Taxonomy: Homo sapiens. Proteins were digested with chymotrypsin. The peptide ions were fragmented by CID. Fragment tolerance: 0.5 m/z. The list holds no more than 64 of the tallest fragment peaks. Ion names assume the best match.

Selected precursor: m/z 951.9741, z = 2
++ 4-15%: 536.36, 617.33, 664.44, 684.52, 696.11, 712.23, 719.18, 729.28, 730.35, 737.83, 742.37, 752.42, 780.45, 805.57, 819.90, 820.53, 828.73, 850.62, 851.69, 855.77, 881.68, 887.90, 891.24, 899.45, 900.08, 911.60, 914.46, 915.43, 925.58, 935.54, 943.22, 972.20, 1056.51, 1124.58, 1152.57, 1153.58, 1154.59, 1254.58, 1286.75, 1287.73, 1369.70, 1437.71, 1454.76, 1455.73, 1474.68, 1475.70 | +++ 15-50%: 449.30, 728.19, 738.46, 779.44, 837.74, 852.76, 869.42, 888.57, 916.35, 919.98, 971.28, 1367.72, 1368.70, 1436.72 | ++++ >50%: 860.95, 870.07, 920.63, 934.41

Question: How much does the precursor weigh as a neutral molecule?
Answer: Subtract 1.00728 from the m/z and multiply the result by 2: 1901.934 Da.

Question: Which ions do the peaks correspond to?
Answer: 869.42 b15++; 779.44 b6+; 1367.72 b11+; 449.30 y4+; 1436.72 b12-H2O+; 1454.76 b12+; 1455.73 b12+ isotope; 536.36 y5+; 943.22 prec-H2O++; 780.45 b6+ isotope; 887.90 y15++; 1254.58 b10+; 664.44 b5+; 1124.58 y10+

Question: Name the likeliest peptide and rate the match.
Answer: KHRLEDM[Oxidation]EQALSPSVF
Probability: 0.99

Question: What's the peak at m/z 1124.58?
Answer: Peak m/z 1124.58 -> y10+: the last 10 residues (MEQALSPSVF), charge 1+.

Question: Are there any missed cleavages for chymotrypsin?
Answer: After L4 and L11; 2 in total.

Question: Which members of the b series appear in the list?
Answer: b5, b6, b10, b11, b12 and b15.